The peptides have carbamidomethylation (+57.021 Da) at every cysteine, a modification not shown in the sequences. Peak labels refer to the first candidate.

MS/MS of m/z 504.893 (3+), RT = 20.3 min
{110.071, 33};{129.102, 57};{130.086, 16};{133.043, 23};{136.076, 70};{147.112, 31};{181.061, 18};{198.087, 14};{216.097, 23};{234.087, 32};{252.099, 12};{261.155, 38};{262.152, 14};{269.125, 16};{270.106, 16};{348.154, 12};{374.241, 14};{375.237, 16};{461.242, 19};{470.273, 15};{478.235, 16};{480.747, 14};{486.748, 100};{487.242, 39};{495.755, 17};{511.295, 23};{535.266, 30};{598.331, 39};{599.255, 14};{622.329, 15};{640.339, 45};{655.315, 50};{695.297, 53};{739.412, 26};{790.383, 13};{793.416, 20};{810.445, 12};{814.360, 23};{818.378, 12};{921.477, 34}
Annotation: 262.15 y2, 375.24 y3, 535.27 y4, 695.30 y5, 348.15 y5^2, 655.32 b7, 818.38 b8, 790.38 a8, 133.04 immonium C(cam), 136.08 immonium Y
Putative peptide: PRGSEAGYCCLSR
Chance of being right: 0.90
Next best: nothing close
Mods: only the fixed ones
Share of listed intensity explained: 27%
Backbone bonds with an ion: 5 of 12
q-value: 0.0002
Protein match: Long-chain-fatty-acid--CoA ligase ACSBG1 (Acsbg1, Q99PU5)
Neutral mass: 1511.657 Da
Order taken from the database: P1-G7, S12-R13

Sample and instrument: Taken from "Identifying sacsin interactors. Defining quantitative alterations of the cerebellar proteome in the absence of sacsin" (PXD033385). Species listed for the study: Homo sapiens and Mus musculus. Conditions of this sample: strain: C57BL/6; material: cerebellum; genotype: wild type; extract: whole tissue lysate (8 M urea); method: Orbitrap Exploris 480. Proteolytic enzyme: trypsin. Precursors were fragmented using HCD.